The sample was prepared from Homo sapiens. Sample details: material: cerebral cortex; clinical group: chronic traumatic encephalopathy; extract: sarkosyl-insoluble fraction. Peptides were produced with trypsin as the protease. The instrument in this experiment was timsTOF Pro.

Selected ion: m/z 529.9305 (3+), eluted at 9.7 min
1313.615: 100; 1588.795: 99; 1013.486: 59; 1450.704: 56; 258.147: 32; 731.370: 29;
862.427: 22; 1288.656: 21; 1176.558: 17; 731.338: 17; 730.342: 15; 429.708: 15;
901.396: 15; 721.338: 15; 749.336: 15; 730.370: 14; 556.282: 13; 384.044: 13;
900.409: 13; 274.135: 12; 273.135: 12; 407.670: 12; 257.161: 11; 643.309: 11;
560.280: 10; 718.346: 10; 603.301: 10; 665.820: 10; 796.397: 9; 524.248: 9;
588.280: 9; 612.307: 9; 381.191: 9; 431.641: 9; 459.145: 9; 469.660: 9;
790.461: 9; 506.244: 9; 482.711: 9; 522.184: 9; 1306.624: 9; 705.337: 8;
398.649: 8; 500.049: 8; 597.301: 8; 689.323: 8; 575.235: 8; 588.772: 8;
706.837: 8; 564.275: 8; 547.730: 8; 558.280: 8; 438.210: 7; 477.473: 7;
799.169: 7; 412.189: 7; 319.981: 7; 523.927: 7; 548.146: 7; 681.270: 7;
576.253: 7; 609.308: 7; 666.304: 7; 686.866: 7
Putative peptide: HYLC[Propionamide]NRPVGSDQK - 90%
Modifications: propionamide on C4
Elemental formula: C67H106N22O21S
Calculated mass: 1586.7624 Da
Precursor error: +4.6 ppm
Share of listed intensity explained: 30%
Bond coverage: 5 of 12
From protein: Bridge-like lipid transfer protein family member 3B (BLTP3B, A0JNW5)
Neutral mass: 1586.770 Da
Fragment matches: y(2)-H2O = 257.161 | y(2)-NH3 = 258.147 | a(2) = 273.135 | b(6)++ = 429.708 | parent-H2O+++ = 523.927 | parent-NH3+++ = 524.248 | b(9)++ = 556.282 | internal-LC[Propionamide]NR = 558.280 | b(12)++ = 721.338 | y(7) = 730.370 | b(11) = 1313.615 | y(12) = 1450.704